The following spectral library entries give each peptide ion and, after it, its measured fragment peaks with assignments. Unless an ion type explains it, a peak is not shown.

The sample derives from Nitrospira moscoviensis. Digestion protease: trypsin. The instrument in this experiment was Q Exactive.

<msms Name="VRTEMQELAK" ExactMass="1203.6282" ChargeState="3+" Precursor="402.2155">
<mz_array>84.045 84.081 86.097 101.071 102.055 104.053 112.087 120.080 129.102 130.086 147.112 200.139 201.123 218.149 239.149 256.175 331.233 357.224 458.268 460.272 486.265 571.305 589.308 617.302</mz_array>
<intensity_array>38.1 36.3 100.0 23.9 25.9 38.9 6.5 15.4 47.7 19.6 36.6 5.7 21.8 25.2 10.4 5.8 11.6 5.4 9.5 10.3 51.9 16.1 6.1 8.0</intensity_array>
<assignment>"Imm-E-H2O" "Imm-K-NH3" "Imm-L/I" "Imm-Q" "Imm-E" "Imm-M" "Imm-R-NH3" "b(2)-NH3++" "y(1)-H2O+" "y(1)-NH3+" "y(1)+" "y(2)-H2O+" "y(2)-NH3+" "y(2)+" "b(2)-NH3+" "b(2)+" "y(3)+" "b(3)+" "a(4)+" "y(4)+" "b(4)+" "y(5)-NH3+" "a(5)+" "b(5)+"</assignment>
</msms>
How sure: 0.99

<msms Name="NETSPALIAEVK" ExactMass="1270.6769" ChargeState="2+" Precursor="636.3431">
<mz_array>102.055 129.102 130.086 147.112 169.096 201.086 201.123 216.097 226.081 227.065 229.117 244.091 246.180 256.128 282.180 314.170 327.128 328.114 345.140 357.212 369.211 375.222 395.263 414.158 420.761 446.259 466.297 559.344 595.343 672.424 743.458 840.514 927.548 1028.591</mz_array>
<intensity_array>43.1 18.8 6.5 26.1 20.1 6.2 12.2 100.0 60.1 18.9 11.6 96.2 30.4 10.3 43.3 8.2 33.8 11.0 18.0 9.2 11.3 8.9 16.9 11.6 22.3 40.3 9.7 19.8 26.9 19.3 11.7 72.6 26.4 30.1</intensity_array>
<assignment>"Imm-E" "y(1)-H2O+" "y(1)-NH3+" "y(1)+" "int. PA" "int. AE" "int. EV-CO" "a(2)+" "b(2)-H2O+" "b(2)-NH3+" "int. EV" "b(2)+" "y(2)+" "int. SPA" "int. PAL" "int. IAE" "b(3)-H2O+" "b(3)-NH3+" "b(3)+" "y(3)-H2O+" "int. SPAL" "y(3)+" "int. PALI" "b(4)-H2O+" "y(8)++" "y(4)+" "int. PALIA" "y(5)+" "int. PALIAE" "y(6)+" "y(7)+" "y(8)+" "y(9)+" "y(10)+"</assignment>
</msms>
How sure: 0.99

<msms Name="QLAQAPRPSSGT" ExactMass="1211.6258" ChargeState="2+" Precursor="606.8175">
<mz_array>84.045 86.097 101.071 102.055 112.087 120.065 159.076 200.102 214.154 224.138 225.122 242.149 246.109 254.160 295.175 296.157 313.186 325.199 423.234 424.217 441.724 448.203 494.271 495.256 547.288 582.298 597.812 683.344 684.331 701.354 772.390 883.426 900.445 971.485 1084.561</mz_array>
<intensity_array>18.3 13.9 33.8 4.2 5.1 12.1 11.4 45.9 86.7 47.0 14.3 34.2 8.2 7.9 11.9 23.7 41.9 4.0 9.9 16.4 8.3 10.9 6.0 7.4 6.6 4.5 40.6 5.9 4.0 100.0 71.1 20.6 33.5 92.8 9.6</intensity_array>
<assignment>"Imm-Q-NH3" "Imm-L/I" "a(1)+" "y(1)-H2O+" "Imm-R-NH3" "y(1)+" "y(2)-H2O+" "int. AQ" "a(2)+" "b(2)-H2O+" "b(2)-NH3+" "b(2)+" "y(3)-H2O+" "int. PR" "b(3)-H2O+" "b(3)-NH3+" "b(3)+" "int. APR" "b(4)-H2O+" "b(4)-NH3+" "y(9)-H2O++" "y(5)+" "b(5)-H2O+" "b(5)-NH3+" "b(11)++" "int. PRPSSG" "parent-H2O++" "y(7)-H2O+" "y(7)-NH3+" "y(7)+" "y(8)+" "y(9)-NH3+" "y(9)+" "y(10)+" "y(11)+"</assignment>
</msms>
How sure: 0.99

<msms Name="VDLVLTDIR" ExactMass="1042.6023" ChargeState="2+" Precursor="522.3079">
<mz_array>86.097 175.119 185.164 187.108 201.123 213.160 215.101 229.117 288.202 328.184 504.278 617.358 716.422 829.512</mz_array>
<intensity_array>100.0 19.8 18.7 10.0 9.0 6.8 23.4 6.6 65.3 20.3 7.6 33.6 12.5 8.5</intensity_array>
<assignment>"Imm-L/I" "y(1)+" "int. LV-CO" "a(2)+" "int. DL-CO" "int. LV" "b(2)+" "int. DL" "y(2)+" "b(3)+" "y(4)+" "y(5)+" "y(6)+" "y(7)+"</assignment>
</msms>
How sure: 0.99

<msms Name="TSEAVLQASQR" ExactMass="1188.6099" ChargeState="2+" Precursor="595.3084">
<mz_array>86.097 102.055 161.092 171.076 175.119 189.085 201.086 217.081 242.149 286.151 288.117 300.118 318.129 371.155 389.164 390.208 461.242 470.221 589.304 702.388 801.450 1001.535</mz_array>
<intensity_array>24.6 27.1 36.5 33.8 23.4 41.0 18.0 13.3 9.9 11.5 15.6 27.2 17.0 23.3 40.1 17.3 38.6 12.1 64.0 100.0 35.8 16.0</intensity_array>
<assignment>"Imm-L/I" "Imm-E" "a(2)+" "b(2)-H2O+" "y(1)+" "b(2)+" "int. EA" "int. SE" "int. LQ" "y(2)-NH3+" "int. SEA" "b(3)-H2O+" "b(3)+" "b(4)-H2O+" "b(4)+" "y(3)+" "y(4)+" "b(5)-H2O+" "y(5)+" "y(6)+" "y(7)+" "y(9)+"</assignment>
</msms>
How sure: 0.99